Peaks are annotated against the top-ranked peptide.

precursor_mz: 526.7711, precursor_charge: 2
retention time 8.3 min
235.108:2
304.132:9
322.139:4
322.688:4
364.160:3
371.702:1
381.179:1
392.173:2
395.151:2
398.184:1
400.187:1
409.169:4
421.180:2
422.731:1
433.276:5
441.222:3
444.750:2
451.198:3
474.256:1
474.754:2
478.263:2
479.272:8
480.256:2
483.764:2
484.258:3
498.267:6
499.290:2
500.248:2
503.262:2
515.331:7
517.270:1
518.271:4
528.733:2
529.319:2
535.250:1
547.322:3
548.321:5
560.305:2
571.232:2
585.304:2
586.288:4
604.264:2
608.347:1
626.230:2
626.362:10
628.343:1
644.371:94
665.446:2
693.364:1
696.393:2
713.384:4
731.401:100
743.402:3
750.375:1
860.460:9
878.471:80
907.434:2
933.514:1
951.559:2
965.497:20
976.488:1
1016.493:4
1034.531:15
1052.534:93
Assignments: int. SF (235.108), b3-H2O (304.132), b3 (322.139), y6²⁺ (322.688), a4 (381.179), b4 (409.169), y4 (433.276), y9-H2O²⁺ (474.256), int. PNTGK (498.267), y5 (547.322), y6-H2O (626.362), y6 (644.371), y7-H2O (713.384), y7 (731.401), y8-H2O (860.460), y8 (878.471), y9 (965.497), precursor (1052.534)
Best candidate: SSFSPNTGKK
Posterior probability: 0.99
Modified residues: none
Elemental formula: C45H73N13O16
Theoretical neutral mass: 1051.5298 Da
Mass error: -2.1 ppm
Share of listed intensity explained: 79%
Cleavages seen: 6 of 9
Measured neutral mass: 1051.528 Da
Termini: one end was not made by the enzyme
Order taken from the database: T7-K10

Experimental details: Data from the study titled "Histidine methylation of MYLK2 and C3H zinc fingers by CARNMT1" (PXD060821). The study covers Caenorhabditis elegans and Homo sapiens. Acetone-precipitated or gel-excised proteins, reduced/alkylated, trypsin or Lys-C digested, ZipTip C18 cleanup; nanoElute C18 Aurora column, 30 min gradient, timsTOF Pro DDA top 10. Recorded for this sample: strain: Flp-In T-REx 293 (HEK293-derived). Cleavage enzyme: trypsin. Instrument for these spectra: timsTOF Pro.